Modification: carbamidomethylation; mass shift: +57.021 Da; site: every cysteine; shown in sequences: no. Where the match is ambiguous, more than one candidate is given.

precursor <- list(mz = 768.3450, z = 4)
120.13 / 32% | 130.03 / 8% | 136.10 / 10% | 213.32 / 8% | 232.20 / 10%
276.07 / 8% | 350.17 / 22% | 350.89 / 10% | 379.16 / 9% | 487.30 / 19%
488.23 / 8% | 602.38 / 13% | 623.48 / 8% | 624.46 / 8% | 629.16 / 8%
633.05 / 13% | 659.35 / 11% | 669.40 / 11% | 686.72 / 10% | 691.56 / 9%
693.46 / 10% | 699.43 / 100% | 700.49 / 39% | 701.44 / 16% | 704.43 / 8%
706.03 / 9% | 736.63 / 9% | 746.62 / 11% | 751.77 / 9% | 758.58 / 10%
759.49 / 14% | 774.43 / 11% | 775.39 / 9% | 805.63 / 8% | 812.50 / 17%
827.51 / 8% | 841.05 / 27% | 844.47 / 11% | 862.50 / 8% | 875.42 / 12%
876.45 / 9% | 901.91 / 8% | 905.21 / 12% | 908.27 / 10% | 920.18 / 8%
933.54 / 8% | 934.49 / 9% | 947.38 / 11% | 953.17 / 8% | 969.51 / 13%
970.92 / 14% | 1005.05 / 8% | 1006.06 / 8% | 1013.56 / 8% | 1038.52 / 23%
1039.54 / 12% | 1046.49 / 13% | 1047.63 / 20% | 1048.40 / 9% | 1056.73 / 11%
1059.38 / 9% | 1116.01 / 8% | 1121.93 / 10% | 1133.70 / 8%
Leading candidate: GAM[+15.9949]MGCSNPHPHCQVWASSFLPDIAQR, 0.80; alternatively GAMM[+15.9949]GCSNPHPHCQVWASSFLPDIAQR, 0.15
Source protein: Galactose-1-phosphate uridylyltransferase (GALT, P07902); Protein positions: 175-201; Organism: Homo sapiens
What each peak is, assuming the first:
120.13: imm(F)
276.07: b3
379.16: a4
487.30: y4
488.23: y4 iso1
602.38: y5
699.43: y6
700.49: y6 iso1
812.50: y7
841.05: b15(2+)
969.51: b17(2+)
1046.49: y9
1047.63: b19-18(2+)
1056.73: b19(2+)
1059.38: b10
1133.70: y10

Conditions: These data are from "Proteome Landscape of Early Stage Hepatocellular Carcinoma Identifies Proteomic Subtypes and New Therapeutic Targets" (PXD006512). The biological material was derived from Homo sapiens. Digestion enzyme: trypsin. Mass spectrometer: Orbitrap Fusion. Fragmentation method: HCD. Fragment m/z values are accurate only to about 0.5.